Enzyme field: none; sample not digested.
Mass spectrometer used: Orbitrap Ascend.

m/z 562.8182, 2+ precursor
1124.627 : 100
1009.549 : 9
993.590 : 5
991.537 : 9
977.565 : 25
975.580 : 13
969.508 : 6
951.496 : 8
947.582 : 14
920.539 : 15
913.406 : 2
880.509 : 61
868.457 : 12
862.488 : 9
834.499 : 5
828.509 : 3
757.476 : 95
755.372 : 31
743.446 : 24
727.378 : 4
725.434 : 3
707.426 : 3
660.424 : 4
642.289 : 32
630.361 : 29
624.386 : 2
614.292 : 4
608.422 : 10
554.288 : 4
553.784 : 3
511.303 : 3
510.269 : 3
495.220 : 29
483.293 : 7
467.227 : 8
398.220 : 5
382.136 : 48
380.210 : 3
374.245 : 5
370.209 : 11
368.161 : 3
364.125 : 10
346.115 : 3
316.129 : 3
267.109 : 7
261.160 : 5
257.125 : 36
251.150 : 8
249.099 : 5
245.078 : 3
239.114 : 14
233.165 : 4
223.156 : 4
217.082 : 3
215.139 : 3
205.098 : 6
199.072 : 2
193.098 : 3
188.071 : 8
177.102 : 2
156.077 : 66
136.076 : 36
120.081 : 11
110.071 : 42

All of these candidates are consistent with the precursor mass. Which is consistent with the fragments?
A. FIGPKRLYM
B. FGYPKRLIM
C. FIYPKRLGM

The answer is B, FGYPKRLIM.

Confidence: confident
Marked peaks: 1124.627 -> prec, 757.476 -> y6, 136.076 -> immonium Y, 977.565 -> y8, 920.539 -> y7, 947.582 -> a8, 975.580 -> b8, 120.081 -> immonium F, 608.422 -> int(PKRLI), 862.488 -> b7, 205.098 -> b2, 834.499 -> a7, 660.424 -> y5, 368.161 -> b3, 177.102 -> a2
Another precursor seems to contribute: DEHLFIITH, 2+, precursor 562.79. Ions: 156.077 -> y1, 245.078 -> b2, 257.125 -> y2, 370.209 -> y3, 382.136 -> b3, 483.293 -> y4, 495.220 -> b4, 630.361 -> y5, 642.289 -> b5, 743.446 -> y6, 755.372 -> b6, 868.457 -> b7, 880.509 -> y7, 969.508 -> b8, 1009.549 -> y8